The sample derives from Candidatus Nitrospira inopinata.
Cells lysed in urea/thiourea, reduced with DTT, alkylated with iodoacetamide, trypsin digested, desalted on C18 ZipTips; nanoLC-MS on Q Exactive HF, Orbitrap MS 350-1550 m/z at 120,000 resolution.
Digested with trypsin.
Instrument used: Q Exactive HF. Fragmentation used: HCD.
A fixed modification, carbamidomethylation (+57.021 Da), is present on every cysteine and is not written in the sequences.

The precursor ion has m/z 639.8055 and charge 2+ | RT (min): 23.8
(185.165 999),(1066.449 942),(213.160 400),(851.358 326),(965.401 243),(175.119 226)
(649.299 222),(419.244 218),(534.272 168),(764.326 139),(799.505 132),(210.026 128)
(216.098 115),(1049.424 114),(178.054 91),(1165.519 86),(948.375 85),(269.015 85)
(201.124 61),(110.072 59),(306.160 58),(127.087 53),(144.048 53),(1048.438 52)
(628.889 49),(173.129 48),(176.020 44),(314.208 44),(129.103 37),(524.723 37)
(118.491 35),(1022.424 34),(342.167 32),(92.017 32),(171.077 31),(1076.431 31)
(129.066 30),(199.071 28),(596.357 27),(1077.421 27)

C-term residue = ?
R (arginine).

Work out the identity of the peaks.
175.119 [y1]; 306.160 [y2]; 419.244 [y3]; 534.272 [y4]; 649.299 [y5]; 764.326 [y6]; 851.358 [y7]; 965.401 [y8]; 1066.449 [y9]; 1165.519 [y10]; 213.160 [b2]; 314.208 [b3]; 948.375 [y8-NH3]; 1048.438 [y9-H2O]; 1049.424 [y9-NH3]; 524.723 [y9-H2O^2+]; 185.165 [a2]; 173.129 [internal VT-CO]; 201.124 [internal VT]; 216.098 [internal TN]

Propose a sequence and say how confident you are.
1) IVTNSDDDLMR (0.99)

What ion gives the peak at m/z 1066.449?
At m/z 1066.449: y9, corresponding to the last 9 residues (TNSDDDLMR), charge 1+.

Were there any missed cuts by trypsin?
No, none.

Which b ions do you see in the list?
b2 and b3.